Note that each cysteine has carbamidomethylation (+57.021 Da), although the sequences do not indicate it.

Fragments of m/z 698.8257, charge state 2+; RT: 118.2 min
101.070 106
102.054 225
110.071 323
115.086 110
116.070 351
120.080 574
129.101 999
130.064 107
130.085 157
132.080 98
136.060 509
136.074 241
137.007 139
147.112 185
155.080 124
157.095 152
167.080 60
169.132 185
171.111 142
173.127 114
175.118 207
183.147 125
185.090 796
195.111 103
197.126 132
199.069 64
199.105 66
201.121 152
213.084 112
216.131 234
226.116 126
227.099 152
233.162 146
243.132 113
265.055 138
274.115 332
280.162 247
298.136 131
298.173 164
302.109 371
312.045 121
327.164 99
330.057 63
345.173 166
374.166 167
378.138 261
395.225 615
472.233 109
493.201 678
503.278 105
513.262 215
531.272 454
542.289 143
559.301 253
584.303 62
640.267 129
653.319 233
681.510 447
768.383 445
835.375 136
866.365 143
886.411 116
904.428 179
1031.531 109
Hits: {"DWFIEM[+15.9949]PVESK": "90%"}
Modified residues: oxidation on M6
Precursor mass error: -0.9 ppm
Intensity explained: 26%
Order not fixed by the main ion series: D1-W2, F3-I4, E5-M6, P7-S10
Annotated peaks: {"y1-H2O": 129.101, "imm(F)": 120.080, "b2": 302.109, "a2": 274.115, "y5": 559.301, "y2-H2O": 216.131, "imm(E)": 102.054, "y1": 147.112, "y3-H2O": 345.173, "y1-NH3": 130.085, "y7": 835.375, "y9-CH4SO": 1031.531}

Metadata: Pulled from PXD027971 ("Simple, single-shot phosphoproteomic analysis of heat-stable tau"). The study covers Macaca mulatta and Rattus norvegicus. Proteins were digested with trypsin. The instrument was Q Exactive.